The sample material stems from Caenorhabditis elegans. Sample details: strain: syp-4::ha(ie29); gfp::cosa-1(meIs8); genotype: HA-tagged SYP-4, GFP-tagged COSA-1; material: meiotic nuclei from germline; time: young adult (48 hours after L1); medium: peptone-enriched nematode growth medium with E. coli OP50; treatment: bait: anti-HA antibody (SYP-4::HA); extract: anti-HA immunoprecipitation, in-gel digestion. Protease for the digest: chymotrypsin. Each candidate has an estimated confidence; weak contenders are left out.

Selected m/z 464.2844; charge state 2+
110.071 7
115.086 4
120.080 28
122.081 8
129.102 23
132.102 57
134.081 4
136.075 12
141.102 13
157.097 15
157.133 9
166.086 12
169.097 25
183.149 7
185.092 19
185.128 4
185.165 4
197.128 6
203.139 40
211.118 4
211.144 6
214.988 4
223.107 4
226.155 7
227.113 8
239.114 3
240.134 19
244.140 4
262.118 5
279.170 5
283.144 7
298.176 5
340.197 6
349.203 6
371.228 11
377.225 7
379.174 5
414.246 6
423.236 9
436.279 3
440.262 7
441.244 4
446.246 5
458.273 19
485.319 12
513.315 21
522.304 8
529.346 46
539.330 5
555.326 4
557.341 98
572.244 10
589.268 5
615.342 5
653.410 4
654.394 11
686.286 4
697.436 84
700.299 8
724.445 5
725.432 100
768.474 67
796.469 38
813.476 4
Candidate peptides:
1) SRITVPAAL, probability 99%
PTMs: none
Molecular formula: C41H74N12O12
Monoisotopic mass: 926.5549 Da
Precursor mass error: -0.7 ppm
Neutral mass: 926.554 Da
Peptide ends: one end was not made by the enzyme
Fragment matches:
y1: 132.10
y2: 203.14
y4: 371.23
b2: 244.14
b4: 458.27
b5: 557.34
b5++: 279.17
b6: 654.39
b7: 725.43
b8: 796.47
y2-H2O: 185.13
b2-NH3: 227.11
b3-NH3: 340.20
b4-H2O: 440.26
b4-NH3: 441.24
b5-H2O: 539.33
a5: 529.35
a7: 697.44
a8: 768.47
internal PA-CO: 141.10
internal PA: 169.10
internal VP: 197.13
internal PAA: 240.13
internal TVP: 298.18